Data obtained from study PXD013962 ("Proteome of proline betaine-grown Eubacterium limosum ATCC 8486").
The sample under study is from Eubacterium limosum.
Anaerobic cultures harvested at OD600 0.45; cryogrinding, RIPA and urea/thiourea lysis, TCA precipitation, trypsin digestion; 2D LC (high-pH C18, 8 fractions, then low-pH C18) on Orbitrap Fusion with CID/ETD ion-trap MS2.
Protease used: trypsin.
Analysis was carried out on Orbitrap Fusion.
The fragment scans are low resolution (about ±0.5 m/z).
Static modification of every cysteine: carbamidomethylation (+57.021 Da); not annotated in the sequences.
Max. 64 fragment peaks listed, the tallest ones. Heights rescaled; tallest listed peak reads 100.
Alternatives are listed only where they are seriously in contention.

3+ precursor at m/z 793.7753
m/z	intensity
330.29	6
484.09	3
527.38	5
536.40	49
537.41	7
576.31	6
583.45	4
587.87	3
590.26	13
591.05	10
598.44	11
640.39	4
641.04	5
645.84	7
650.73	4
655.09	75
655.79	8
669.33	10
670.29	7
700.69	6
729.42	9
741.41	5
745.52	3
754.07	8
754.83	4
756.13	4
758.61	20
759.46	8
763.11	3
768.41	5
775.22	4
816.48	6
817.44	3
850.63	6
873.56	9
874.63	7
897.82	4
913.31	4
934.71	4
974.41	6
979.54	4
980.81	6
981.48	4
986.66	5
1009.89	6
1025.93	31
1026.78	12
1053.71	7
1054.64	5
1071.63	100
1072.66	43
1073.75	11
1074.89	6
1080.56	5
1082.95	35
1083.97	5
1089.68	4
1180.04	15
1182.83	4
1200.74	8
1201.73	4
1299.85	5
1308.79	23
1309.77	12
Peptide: SKNPELKVIAVEPTGSPVLSEGK
Probability: 0.50
Close rivals: SKNPEIKVIAVEPTGSPVLSEGK, probability 0.50
These differ only by I and L, which have the same mass.
Measured neutral mass: 2378.304 Da
Peak identities under the best match: [(1071.63, "y(11)"), (655.09, "b(12)++"), (536.40, "y(11)++"), (1072.66, "y(11) isotope"), (1082.95, "y(21)++"), (1025.93, "y(20)++"), (1308.79, "b(12)"), (590.26, "b(11)++"), (1309.77, "b(12) isotope"), (669.33, "b(6)"), (729.42, "y(7)"), (873.56, "y(9)"), (1200.74, "y(12)"), (754.07, "b(14)++"), (980.81, "b(19)++"), (816.48, "y(8)"), (330.29, "b(3)"), (1299.85, "y(13)"), (1201.73, "y(12) isotope"), (817.44, "y(8) isotope")]